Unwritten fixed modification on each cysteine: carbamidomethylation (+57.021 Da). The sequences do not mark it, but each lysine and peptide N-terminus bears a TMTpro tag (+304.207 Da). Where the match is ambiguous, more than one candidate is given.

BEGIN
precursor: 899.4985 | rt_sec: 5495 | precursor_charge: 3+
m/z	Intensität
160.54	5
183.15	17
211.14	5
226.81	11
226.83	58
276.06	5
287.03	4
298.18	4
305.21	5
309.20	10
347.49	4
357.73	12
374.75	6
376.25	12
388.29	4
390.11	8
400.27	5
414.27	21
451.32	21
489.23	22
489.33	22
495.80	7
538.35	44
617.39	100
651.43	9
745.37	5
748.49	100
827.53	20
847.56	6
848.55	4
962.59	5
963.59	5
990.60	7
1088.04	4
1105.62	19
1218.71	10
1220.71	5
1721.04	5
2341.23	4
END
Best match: ALQPIYDLLENCDVPISK
P(correct): 99%
Precursor error: -0.6 ppm
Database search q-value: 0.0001
Fragment annotation: y4 (748.49); b3 (617.39); y2 (538.35); internal PIYD (489.23); b2 (489.33); y1 (451.32); b5 (827.53); b7 (1105.62); internal PI-CO (183.15); b1 (376.25); b8 (1218.71); y3 (651.43); internal NCD (390.11); y4++ (374.75); y5 (847.56); internal CD (276.06); y6 13C (963.59); intact tag (305.21); y6 (962.59); internal PI (211.14); internal PIS (298.18)

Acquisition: The protein sample was treated with trypsin for digestion. Instrument for these spectra: Orbitrap Fusion Lumos.